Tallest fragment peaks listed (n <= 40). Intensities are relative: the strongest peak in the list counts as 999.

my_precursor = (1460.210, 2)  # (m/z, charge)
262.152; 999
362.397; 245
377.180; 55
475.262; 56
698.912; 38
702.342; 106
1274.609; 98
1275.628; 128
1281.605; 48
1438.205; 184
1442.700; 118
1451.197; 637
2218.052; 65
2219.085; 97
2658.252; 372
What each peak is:
y2 262.15
y3 377.18
y10 1281.61
y18 2218.05
y21 2+ 1274.61
b6 702.34
b11 1275.63
b22 2658.25
precursor-H2O 2+ 1451.20
Leading candidate: ELESSRPVETFPHEFLWTEEVN(deam)SR (probable, 90%)
Formula: C130H191N33O44
Explained intensity: 77%
Bonds covered: 6 of 23
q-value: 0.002
Source protein: PH domain-containing protein DDB_G0275795 (DDB_G0275795, Q1ZXL0)
Taxon: Dictyostelium discoideum
Order not shown by the fragments: E1-E3, S4-R6, P7-F11, P12-E14, F15-V21, S23-R24

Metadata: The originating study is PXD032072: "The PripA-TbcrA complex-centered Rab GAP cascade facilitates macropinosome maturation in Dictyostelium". Sample: Dictyostelium discoideum. Proteolytic enzyme: trypsin. Which instrument and fragmentation? Q Exactive and HCD.